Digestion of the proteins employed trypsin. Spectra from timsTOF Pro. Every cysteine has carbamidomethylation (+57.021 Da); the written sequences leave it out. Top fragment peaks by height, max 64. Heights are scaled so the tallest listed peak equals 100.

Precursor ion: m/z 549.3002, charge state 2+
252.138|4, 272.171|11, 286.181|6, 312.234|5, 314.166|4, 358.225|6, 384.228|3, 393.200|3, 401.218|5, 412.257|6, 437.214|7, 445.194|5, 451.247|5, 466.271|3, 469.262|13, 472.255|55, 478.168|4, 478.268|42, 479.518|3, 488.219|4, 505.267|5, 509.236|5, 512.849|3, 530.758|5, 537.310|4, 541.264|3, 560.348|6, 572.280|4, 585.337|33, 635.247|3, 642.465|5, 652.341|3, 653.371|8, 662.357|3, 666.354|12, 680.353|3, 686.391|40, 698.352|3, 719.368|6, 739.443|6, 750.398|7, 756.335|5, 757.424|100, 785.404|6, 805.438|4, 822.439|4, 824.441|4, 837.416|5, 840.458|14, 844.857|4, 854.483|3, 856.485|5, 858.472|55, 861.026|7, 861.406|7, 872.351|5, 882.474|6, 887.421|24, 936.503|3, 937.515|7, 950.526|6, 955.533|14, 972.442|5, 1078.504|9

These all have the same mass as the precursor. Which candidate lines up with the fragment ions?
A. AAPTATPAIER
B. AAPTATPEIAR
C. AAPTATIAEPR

The answer is C.

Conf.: 99%
Annotation: 272.171 y2; 401.218 y3; 472.255 y4; 585.337 y5; 686.391 y6; 757.424 y7; 858.472 y8; 955.533 y9; 478.268 y9²⁺; 840.458 y8-H2O; 937.515 y9-H2O; 469.262 y9-H2O²⁺; 505.267 y10-NH3²⁺; 286.181 internal ATI